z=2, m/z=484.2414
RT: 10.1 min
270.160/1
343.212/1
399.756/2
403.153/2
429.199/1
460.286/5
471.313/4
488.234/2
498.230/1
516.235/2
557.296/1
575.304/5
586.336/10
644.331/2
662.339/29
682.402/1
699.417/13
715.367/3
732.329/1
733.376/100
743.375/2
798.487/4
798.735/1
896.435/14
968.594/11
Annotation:
429.20	int(DLEA)
557.30	y5-18
575.30	y5
644.33	y6-18
662.34	y6
715.37	y7-18
732.33	b7-18
733.38	y7
896.44	y8
Matches:
- AYASDLEAK | almost certain, 99%
PTMs: none
Chemical formula: C42H66N10O16
Precursor mass error: +2.5 ppm
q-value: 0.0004

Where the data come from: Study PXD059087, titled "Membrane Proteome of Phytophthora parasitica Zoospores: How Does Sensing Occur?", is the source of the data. The sample was taken from Phytophthora nicotianae. Sample details: material: zoospore flagella membrane fraction; time: zoospore stage; medium: V8 liquid medium, then 2% water agar for 7 days, zoospores released in water; extract: membrane-enriched (Mem-PER), SDS-PAGE gel band in-gel tryptic digest. The proteins were cleaved with trypsin. Which instrument? timsTOF Pro.